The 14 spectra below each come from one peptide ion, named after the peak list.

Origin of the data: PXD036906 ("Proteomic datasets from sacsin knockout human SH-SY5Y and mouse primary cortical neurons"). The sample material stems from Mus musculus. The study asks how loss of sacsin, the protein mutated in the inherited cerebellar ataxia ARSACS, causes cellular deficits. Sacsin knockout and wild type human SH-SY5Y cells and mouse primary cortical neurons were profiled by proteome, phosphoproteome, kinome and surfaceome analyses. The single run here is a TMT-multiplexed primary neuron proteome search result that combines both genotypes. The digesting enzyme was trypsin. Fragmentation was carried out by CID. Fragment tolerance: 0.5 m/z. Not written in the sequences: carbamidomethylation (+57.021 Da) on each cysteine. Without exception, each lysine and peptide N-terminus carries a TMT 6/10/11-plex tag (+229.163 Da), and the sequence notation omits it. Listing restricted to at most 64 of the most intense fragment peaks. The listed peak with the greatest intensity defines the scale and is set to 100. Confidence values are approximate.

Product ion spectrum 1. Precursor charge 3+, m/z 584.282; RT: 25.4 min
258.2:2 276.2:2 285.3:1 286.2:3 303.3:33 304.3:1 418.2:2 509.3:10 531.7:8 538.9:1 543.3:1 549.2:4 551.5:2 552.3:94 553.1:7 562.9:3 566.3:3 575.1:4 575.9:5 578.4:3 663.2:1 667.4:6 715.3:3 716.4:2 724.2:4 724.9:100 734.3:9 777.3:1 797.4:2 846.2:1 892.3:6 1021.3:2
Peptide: FNQDAQREDDQR (highly likely, 90%)
Assignments:
ion	m/z
y2-NH3	286.2
y2	303.3
y3	418.2
y8(2+)	509.3
parent-H2O(3+)	578.4
b9(2+)	667.4
b10(2+)	724.9
b4	734.3

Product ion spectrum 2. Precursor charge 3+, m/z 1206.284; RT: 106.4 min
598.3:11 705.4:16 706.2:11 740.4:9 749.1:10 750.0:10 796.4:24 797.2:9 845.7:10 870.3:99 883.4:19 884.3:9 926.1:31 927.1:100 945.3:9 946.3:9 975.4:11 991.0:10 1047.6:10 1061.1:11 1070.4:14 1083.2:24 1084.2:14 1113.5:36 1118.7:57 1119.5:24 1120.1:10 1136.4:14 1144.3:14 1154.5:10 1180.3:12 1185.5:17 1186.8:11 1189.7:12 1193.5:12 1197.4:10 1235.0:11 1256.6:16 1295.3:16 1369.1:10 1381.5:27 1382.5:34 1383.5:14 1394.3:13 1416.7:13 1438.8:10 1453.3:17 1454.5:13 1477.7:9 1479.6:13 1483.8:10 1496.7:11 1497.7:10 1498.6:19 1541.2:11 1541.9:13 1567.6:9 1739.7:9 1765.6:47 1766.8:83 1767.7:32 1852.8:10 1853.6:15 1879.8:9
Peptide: LMQDDLHIVDSLELPTADPQYLTELAQYR (highly likely, 90%)
Assignments:
ion	m/z
b8(2+)	598.3
b10(2+)	705.4
b11(2+) or y12(2+)	749.1
b13(2+)	870.3
y15(2+)	883.4
b14(2+)	926.1
b6	945.3
b15(2+) or y8-H2O	975.4
y18(2+) or b17(2+)	1061.1
b18(2+)	1118.7
b22(2+)	1369.1
y12 or b11	1496.7
b25(2+)	1541.2
y13 or b26-H2O(2+)	1567.6
y15	1765.6

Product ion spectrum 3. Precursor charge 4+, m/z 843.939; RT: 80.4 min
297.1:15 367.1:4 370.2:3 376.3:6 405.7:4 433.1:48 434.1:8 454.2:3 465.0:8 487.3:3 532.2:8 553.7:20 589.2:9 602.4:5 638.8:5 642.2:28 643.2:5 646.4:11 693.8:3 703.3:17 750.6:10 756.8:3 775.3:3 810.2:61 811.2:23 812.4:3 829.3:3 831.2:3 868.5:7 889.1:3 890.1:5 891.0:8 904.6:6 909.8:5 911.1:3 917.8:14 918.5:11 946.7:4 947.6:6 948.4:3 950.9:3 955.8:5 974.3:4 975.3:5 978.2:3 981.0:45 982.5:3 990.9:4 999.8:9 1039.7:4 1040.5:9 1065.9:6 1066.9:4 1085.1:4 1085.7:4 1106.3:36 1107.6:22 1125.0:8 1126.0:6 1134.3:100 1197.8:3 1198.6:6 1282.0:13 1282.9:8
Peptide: GNLQPAPAQPPGDPAAQASVSNGEDAGGGVGK (highly likely, 90%)
Assignments:
ion	m/z
y1	376.3
y2	433.1
y2+i	434.1
y3	532.2
b9(2+)	553.7
y4	589.2
y12(2+)	638.8
b4	642.2
b4+i	643.2
y5	646.4
y6	703.3
b6	810.2
b6+i	811.2
y16(2+)	831.2
y19(2+)	950.9
b18(2+)	955.8
b20-H2O(2+) or b20-NH3(2+)	1040.5
b9	1106.3
y23(2+)	1134.3
y26(2+)	1282.0

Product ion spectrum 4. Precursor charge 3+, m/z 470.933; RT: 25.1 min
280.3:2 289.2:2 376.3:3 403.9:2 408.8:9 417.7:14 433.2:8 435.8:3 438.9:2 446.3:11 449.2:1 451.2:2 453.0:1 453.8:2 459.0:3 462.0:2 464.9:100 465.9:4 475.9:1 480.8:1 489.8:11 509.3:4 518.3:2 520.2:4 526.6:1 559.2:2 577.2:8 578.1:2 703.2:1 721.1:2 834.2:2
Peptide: STESSIGSGK (almost certain, 99%)
Assignments:
ion	m/z
y1	376.3
b6-H2O(2+)	408.8
b6(2+)	417.7
y2	433.2
b7(2+)	446.3
parent-H2O(3+)	464.9
b8(2+)	489.8
b9-H2O(2+)	509.3
b9(2+)	518.3
y3	520.2
y4	577.2
y4+i	578.1
b5	721.1

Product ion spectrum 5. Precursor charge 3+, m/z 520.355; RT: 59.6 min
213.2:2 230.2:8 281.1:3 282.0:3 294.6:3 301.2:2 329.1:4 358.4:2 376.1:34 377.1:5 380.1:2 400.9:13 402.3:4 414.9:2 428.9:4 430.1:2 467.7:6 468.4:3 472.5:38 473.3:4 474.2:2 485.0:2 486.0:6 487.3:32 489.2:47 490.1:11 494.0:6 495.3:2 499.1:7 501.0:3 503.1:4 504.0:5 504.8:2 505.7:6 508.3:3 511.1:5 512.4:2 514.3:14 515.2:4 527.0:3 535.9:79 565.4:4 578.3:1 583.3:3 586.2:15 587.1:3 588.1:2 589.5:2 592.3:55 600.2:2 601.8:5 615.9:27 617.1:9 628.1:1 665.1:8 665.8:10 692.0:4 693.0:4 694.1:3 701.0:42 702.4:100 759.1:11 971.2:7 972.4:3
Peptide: VTSVKPLK (almost certain, 98%)
Assignments:
ion	m/z
a1	301.2
b1	329.1
y1	376.1
y1+i	377.1
y4(2+)	472.5
b5(2+)	487.3
y2	489.2
y2+i	490.1
parent-H2O(3+)	514.3
b6(2+)	535.9
y6(2+)	565.4
y3	586.2
y3+i	587.1
b7(2+)	592.3
y7(2+)	615.9

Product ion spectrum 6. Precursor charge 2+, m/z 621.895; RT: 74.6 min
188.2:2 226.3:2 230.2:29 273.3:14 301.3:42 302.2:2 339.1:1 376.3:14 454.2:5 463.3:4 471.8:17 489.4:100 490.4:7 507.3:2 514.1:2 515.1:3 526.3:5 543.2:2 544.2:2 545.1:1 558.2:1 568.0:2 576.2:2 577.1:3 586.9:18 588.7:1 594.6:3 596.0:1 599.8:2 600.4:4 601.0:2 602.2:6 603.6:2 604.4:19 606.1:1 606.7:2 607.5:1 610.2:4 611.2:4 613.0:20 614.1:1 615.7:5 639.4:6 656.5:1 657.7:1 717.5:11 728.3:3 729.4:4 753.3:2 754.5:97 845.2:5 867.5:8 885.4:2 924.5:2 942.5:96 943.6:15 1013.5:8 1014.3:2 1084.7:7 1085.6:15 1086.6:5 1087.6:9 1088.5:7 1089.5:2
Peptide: APQLDLK (almost certain, 99%)
Assignments:
ion	m/z
a1	273.3
b1	301.3
y1	376.3
y6(2+)	471.8
y2	489.4
y2+i	490.4
b3	526.3
y3	604.4
parent-H2O(2+)	613.0
b4	639.4
y4	717.5
b5	754.5
b6	867.5
y6	942.5
y6+i	943.6

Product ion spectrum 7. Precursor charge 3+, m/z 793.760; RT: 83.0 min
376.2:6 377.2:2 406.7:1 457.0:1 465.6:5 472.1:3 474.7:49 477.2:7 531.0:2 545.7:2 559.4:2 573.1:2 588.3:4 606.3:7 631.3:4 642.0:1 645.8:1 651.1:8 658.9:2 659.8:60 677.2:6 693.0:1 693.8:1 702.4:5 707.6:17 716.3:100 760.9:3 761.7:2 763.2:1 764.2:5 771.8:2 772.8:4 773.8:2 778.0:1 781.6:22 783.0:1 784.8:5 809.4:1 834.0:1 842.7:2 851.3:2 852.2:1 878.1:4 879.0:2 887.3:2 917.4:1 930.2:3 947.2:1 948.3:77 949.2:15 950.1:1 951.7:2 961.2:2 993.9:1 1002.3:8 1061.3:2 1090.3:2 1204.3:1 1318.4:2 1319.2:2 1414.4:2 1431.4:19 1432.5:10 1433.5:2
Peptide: VETTTSLENGGLPSSAETK (almost certain, 99%)
Assignments:
ion	m/z
y1	376.2
y1+i	377.2
y7(2+)	474.7
y2	477.2
b3	559.4
y3	606.3
b10(2+)	631.3
b11-H2O(2+) or b11-NH3(2+)	651.1
b11(2+)	659.8
y4	677.2
b12-H2O(2+)	707.6
b12(2+)	716.3
y5	764.2
y6	851.3
y6+i	852.2
y7	948.3
y7+i	949.2
b17(2+)	951.7
b18(2+)	1002.3
b8	1090.3
b12	1431.4
b12+i	1432.5

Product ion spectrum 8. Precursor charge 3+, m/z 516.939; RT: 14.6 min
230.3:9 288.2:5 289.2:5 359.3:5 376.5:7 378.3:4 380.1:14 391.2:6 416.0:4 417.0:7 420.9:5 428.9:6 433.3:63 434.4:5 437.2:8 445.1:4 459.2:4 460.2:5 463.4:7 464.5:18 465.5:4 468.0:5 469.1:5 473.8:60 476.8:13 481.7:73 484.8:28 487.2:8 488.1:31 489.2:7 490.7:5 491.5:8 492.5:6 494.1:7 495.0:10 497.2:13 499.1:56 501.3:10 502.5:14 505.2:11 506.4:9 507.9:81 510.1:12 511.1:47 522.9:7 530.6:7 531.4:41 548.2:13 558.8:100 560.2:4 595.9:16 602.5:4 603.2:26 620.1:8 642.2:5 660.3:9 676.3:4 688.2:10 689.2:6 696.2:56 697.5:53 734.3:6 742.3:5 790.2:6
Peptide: EEDRNQDGK (almost certain, 99%)
Assignments:
ion	m/z
b4(2+)	380.1
y2	433.3
y2+i	434.4
b5(2+)	437.2
a2	460.2
y6(2+)	473.8
b2	488.1
b2+i	489.2
b6(2+)	501.3
parent-H2O(3+)	511.1
y7(2+)	531.4
y3	548.2
b7(2+)	558.8
y8(2+)	595.9
b3	603.2
y4	676.3
y5	790.2

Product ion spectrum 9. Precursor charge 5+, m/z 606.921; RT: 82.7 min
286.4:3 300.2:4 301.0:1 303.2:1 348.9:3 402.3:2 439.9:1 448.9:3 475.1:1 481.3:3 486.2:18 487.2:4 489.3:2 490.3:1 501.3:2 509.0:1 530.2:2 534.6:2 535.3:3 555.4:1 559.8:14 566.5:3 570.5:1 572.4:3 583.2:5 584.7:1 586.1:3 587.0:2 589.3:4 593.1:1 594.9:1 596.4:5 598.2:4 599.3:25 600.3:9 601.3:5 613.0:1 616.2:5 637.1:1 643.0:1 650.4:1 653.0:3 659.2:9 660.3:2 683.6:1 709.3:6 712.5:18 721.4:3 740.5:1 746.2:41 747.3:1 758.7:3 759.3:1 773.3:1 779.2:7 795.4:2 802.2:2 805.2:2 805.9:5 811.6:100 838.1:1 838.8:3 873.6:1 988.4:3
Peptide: AQGLPVTCEVAPHHLFLNREDLER (almost certain, 99%)
Assignments:
ion	m/z
b3	486.2
b3+i	487.2
y9(2+)	596.4
b4	599.3
b4+i	600.3
y16(3+)	659.2
y17(3+)	712.5
y11(2+)	721.4
y18(3+)	746.2
y20(3+)	811.6

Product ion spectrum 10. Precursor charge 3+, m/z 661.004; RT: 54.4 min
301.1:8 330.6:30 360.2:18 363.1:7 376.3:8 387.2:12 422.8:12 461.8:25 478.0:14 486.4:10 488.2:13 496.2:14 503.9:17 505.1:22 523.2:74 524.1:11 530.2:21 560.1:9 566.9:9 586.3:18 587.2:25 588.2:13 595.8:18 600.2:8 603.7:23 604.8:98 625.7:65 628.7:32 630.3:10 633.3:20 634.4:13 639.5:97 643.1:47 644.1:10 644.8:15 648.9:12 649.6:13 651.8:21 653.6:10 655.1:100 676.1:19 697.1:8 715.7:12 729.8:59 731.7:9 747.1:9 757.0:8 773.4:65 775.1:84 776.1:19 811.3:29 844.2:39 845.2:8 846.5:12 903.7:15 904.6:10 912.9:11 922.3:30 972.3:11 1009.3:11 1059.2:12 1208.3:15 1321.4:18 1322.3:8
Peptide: EESTVFSQAIHYANR (almost certain, 99%)
Assignments:
ion	m/z
y5(2+)	330.6
y3	360.2
y6(2+)	387.2
y7(2+)	422.8
b2	488.2
b7-H2O(2+)	496.2
b7(2+) or y4-H2O	505.1
y4	523.2
y4+i	524.1
y9(2+)	530.2
b8-H2O(2+)	560.1
b9-H2O(2+)	595.8
y10(2+)	603.7
b9(2+)	604.8
y5-NH3	643.1
y5-NH3+i	644.1
y11(2+)	653.6
parent-H2O(3+)	655.1
b4	676.1
b11(2+)	729.8
y6	773.4
b5	775.1
b5+i	776.1
b12(2+)	811.3
y7	844.2
y7+i	845.2
b14(2+)	903.7
b6	922.3
y8	972.3
b7	1009.3
y9	1059.2
b9	1208.3
b10	1321.4
b10+i	1322.3

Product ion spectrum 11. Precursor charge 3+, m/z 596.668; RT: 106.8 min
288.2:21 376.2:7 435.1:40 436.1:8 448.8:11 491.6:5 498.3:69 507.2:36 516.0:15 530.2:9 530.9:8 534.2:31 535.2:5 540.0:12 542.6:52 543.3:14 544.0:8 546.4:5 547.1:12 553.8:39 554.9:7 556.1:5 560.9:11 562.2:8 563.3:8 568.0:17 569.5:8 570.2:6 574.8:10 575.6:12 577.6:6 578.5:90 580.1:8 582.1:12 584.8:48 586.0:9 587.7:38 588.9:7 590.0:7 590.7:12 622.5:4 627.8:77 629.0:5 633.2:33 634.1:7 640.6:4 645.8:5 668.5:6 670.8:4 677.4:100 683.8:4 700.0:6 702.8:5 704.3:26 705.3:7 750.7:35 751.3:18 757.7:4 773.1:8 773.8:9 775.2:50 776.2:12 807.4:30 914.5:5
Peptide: ADYFSTVAAVVFLR (highly likely, 90%)
Assignments:
ion	m/z
y2	288.2
y3	435.1
y3+i	436.1
b7-H2O(2+)	498.3
b7(2+)	507.2
y4	534.2
y4+i	535.2
b8(2+)	542.6
b9(2+)	578.5
parent-H2O(3+)	590.7
b10(2+)	627.8
y5	633.2
y5+i	634.1
b11(2+)	677.4
y6	704.3
y6+i	705.3
b12(2+)	750.7
y7	775.2
y7+i	776.2
b13(2+)	807.4
b6	914.5

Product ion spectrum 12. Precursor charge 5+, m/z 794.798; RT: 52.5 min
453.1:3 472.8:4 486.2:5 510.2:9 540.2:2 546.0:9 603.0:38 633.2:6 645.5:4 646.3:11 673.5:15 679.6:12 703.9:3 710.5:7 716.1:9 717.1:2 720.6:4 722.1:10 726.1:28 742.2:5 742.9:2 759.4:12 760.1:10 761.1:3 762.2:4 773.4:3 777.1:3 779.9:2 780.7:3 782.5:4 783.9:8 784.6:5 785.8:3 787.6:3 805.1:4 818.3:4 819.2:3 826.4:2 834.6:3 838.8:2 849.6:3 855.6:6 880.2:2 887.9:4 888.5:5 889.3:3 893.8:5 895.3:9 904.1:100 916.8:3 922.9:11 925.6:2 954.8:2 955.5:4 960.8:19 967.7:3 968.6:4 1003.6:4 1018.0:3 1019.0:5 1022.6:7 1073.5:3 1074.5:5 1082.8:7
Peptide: NAAFGQSGGANSDSNSVGNAQPTSAPSVESHPVLEK (highly likely, 90%)
Assignments:
ion	m/z
b3	486.2
b9(2+)	510.2
b10(2+)	546.0
b11(2+)	603.0
b12(2+)	646.3
y11(2+)	726.1
y20(3+)	759.4
y15(2+)	904.1
y25(3+)	922.9
y26(3+)	960.8

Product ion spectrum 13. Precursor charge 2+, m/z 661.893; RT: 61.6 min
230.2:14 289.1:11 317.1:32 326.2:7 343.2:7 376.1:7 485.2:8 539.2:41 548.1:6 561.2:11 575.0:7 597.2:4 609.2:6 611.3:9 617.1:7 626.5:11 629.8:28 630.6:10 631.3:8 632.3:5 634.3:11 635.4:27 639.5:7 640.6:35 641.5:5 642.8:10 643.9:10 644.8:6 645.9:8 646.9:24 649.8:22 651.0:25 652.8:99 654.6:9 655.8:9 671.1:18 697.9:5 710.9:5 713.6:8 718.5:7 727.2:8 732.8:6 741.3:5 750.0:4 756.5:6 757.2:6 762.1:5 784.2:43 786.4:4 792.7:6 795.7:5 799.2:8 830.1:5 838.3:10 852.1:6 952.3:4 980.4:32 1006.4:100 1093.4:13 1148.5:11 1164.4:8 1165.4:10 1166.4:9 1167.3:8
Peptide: SPAWIPVPAR (almost certain, 99%)
Assignments:
ion	m/z
a1	289.1
b1	317.1
y3	343.2
b3	485.2
y5	539.2
parent-H2O(2+)	652.8
b5	784.2
y7	838.3
b7	980.4
y9	1006.4
b9	1148.5

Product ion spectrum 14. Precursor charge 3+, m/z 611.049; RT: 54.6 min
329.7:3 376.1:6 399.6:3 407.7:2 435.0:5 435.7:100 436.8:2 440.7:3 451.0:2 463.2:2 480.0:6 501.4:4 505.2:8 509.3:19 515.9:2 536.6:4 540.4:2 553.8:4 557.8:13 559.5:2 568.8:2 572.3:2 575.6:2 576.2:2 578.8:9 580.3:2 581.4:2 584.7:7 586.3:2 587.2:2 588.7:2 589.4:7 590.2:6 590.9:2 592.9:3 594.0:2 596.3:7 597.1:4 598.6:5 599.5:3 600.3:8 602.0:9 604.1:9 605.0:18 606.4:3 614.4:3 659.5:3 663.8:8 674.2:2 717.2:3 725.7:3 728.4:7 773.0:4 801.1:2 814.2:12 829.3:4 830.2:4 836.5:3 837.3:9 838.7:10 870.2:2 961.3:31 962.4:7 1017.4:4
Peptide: KAPDFPIVEK (almost certain, 99%)
Assignments:
ion	m/z
y1	376.1
y5(2+)	407.7
b4(2+)	435.7
y2	505.2
b5(2+)	509.3
b6(2+)	557.8
y8-NH3(2+) or y8-H2O(2+)	578.8
y3	604.1
parent-H2O(3+)	605.0
b8(2+)	663.8
y4	717.2
b9(2+)	728.4
y5	814.2
b4	870.2
y6	961.3
y6+i	962.4
b5	1017.4